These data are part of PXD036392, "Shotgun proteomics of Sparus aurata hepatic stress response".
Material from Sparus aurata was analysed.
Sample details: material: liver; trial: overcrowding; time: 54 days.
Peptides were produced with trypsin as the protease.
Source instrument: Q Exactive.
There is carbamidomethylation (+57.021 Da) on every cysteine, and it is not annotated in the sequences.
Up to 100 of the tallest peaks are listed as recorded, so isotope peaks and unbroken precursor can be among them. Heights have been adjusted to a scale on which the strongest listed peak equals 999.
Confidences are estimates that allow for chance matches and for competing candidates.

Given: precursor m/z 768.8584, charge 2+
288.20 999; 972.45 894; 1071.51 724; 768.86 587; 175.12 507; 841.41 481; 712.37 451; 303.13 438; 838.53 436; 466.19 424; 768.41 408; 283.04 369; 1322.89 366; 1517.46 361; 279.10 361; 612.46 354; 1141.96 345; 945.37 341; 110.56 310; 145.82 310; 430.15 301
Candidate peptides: {"SSQYVMETAHDLR": 0.99}
Modified residues: none; Formula: C64H101N19O23S; Mass error: -1.0 ppm; Matched intensity: 56%; Protein: Leucine--tRNA ligase, cytoplasmic (LARS1, A0A671UWT6); Position in protein: 908-920; Protein's organism: Sparus aurata; Residues the ladder does not order: S1-Q3, T8-D11
Assigned peaks: 175.12 y1, 288.20 y2, 303.13 b3, 466.19 b4, 712.37 y6, 768.86 p^2+, 841.41 y7, 972.45 y8, 1071.51 y9